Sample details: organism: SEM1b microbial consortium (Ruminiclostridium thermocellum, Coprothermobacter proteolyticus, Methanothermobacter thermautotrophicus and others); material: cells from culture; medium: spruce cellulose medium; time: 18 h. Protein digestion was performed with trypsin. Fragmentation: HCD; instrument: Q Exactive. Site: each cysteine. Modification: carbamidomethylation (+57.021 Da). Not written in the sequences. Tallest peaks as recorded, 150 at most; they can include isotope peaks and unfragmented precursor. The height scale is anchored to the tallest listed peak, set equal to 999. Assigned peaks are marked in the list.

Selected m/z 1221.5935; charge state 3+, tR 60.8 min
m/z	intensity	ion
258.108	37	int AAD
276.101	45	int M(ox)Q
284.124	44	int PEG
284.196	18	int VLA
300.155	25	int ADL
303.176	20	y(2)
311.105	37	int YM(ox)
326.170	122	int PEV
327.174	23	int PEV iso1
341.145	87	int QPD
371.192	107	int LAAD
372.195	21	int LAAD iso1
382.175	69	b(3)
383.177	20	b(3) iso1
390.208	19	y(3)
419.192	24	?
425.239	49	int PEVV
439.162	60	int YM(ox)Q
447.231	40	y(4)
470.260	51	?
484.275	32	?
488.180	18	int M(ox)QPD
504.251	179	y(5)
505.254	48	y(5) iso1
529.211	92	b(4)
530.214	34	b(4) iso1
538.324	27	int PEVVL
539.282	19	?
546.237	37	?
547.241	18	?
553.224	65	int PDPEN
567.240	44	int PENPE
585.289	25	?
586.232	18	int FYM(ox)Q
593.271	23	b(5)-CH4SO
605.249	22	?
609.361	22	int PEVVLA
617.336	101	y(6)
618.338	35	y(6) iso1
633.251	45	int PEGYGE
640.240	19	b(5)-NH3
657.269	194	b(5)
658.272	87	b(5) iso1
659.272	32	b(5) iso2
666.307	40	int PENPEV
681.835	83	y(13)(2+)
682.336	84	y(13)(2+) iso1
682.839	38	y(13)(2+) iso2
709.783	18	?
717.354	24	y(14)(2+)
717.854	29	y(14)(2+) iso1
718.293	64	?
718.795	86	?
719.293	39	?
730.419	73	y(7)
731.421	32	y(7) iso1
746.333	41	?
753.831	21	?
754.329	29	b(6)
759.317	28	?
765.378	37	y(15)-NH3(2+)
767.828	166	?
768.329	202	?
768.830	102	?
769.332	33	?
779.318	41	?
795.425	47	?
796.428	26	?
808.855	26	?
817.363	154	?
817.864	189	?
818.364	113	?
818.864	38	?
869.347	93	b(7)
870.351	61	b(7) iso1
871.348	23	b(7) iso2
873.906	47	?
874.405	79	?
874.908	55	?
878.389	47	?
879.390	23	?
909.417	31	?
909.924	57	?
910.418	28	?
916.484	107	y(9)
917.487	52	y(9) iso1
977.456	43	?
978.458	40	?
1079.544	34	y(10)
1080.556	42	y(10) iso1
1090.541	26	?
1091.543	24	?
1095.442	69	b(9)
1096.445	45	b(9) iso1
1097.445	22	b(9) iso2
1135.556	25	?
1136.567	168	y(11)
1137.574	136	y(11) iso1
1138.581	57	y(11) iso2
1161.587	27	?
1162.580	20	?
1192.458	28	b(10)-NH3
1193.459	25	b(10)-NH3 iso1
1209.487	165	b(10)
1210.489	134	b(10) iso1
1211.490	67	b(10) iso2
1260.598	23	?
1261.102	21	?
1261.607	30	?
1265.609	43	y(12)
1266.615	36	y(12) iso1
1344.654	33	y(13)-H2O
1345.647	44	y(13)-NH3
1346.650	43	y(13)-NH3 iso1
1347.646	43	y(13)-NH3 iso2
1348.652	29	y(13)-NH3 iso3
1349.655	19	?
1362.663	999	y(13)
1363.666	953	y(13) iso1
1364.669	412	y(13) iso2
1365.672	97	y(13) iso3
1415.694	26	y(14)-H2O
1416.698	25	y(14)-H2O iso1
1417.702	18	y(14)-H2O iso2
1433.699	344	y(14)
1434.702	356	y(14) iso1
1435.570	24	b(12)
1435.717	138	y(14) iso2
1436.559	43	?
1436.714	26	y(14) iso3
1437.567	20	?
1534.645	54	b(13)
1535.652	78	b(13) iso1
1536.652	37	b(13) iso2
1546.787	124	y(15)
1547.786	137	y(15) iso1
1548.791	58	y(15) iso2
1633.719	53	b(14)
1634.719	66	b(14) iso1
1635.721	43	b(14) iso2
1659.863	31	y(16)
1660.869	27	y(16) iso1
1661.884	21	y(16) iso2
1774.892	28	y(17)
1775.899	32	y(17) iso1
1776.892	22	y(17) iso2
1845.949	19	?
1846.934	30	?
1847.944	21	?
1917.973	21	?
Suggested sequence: AFYM(ox)QPDPENPEVVLAADLLAPEGYGEIIGGSQR, 99%
Chemical formula: C163H248N40O54S; Monoisotopic mass: 3661.7610 Da; Mass error: -0.6 ppm; Intensity explained: 77%; Bonds covered: 25 of 33; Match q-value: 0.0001; Protein's organism: Coprothermobacter proteolyticus; Order not fixed by the main ion series: A1-Y3, P8-E9, P11-E12, L15-A17, G26-E27, Q33-R34